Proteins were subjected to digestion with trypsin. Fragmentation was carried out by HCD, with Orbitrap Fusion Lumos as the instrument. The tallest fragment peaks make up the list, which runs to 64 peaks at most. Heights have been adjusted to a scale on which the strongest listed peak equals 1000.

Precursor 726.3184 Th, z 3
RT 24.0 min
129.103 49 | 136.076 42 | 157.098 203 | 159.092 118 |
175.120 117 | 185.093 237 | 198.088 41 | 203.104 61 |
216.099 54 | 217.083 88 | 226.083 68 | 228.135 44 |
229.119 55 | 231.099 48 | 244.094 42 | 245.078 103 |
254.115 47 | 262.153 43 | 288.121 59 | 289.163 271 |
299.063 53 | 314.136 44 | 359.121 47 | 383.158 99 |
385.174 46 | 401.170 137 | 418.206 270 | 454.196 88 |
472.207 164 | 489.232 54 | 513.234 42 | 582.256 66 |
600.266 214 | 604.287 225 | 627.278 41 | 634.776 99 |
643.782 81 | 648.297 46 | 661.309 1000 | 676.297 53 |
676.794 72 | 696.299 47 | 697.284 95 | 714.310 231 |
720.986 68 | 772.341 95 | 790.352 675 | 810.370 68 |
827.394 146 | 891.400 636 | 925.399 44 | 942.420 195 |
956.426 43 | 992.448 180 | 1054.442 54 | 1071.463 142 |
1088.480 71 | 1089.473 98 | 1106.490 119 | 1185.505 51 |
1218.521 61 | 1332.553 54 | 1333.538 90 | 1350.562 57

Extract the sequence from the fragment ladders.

The precursor ion (m/z 726.3184, charge 3+) has a neutral mass of 2175.933 Da.

y series, C-terminal residue first, counted from water plus a proton (19.018):
y1 175.120: +156.102 = R
y2 289.163: +114.043 = N
y3 418.206: +129.043 = E
y4 604.287: +186.081 = W
y5 661.309: +57.022 = G
y6 790.352: +129.043 = E
y7 891.400: +101.048 = T
y8 992.448: +101.048 = T
y9 1106.490: +114.042 = N
y11 1350.562: +244.072 = a gap, perhaps D + E, or M(+15.99) + P
From the last y ion up to MH+: 826.38 = residues not identified by this step

Here is the b series, read from the N-terminus and starting from a proton (1.007):
b2 185.093: +184.086 = a gap, perhaps P + S
b4 401.170: +216.077 = a gap, perhaps D + T, or E + S
b5 472.207: +71.037 = A
b6 600.266: +128.059 = Q
b7 714.310: +114.044 = N
b8 827.394: +113.084 = L/I
b9 942.420: +115.026 = D
b10 1071.463: +129.043 = E
b11 1185.505: +114.042 = N

These singly charged ions give only part of the sequence: [184.086 Da][216.077 Da]AQNLDENTTEGWENR. Mass does not tell L from I, so L stands for either.

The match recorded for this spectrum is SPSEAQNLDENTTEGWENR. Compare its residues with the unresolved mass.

184.086 Da is SP, whose residues add up to 184.085.
216.077 Da is SE, whose residues add up to 216.075.
The peptide's calculated mass is 2175.930 Da.

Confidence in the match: confident, 99%
Annotation:
157.098  a2
159.092  W immonium
175.120  y1
185.093  b2
198.088  internal-NT-H2O
203.104  internal-TT
216.099  internal-NT
217.083  internal-SE
226.083  internal-EN-H2O
228.135  internal-NL
229.119  internal-LD
231.099  internal-TE
244.094  internal-EN
245.078  internal-DE
254.115  b3-H2O
288.121  internal-SEA
289.163  y2
314.136  internal-PSE
359.121  internal-DEN
383.158  b4-H2O
385.174  internal-PSEA
401.170  b4
418.206  y3
454.196  b5-H2O
472.207  b5
513.234  internal-PSEAQ
582.256  b6-H2O
600.266  b6
604.287  y4
627.278  internal-PSEAQN
661.309  y5
696.299  b7-H2O
697.284  b7-NH3
714.310  b7
772.341  y6-H2O
790.352  y6
810.370  b8-NH3
827.394  b8
891.400  y7
925.399  b9-NH3
942.420  b9
992.448  y8
1054.442  b10-NH3
1071.463  b10
1088.480  y9-H2O
1089.473  y9-NH3
1106.490  y9
1185.505  b11
1332.553  y11-H2O
1333.538  y11-NH3
1350.562  y11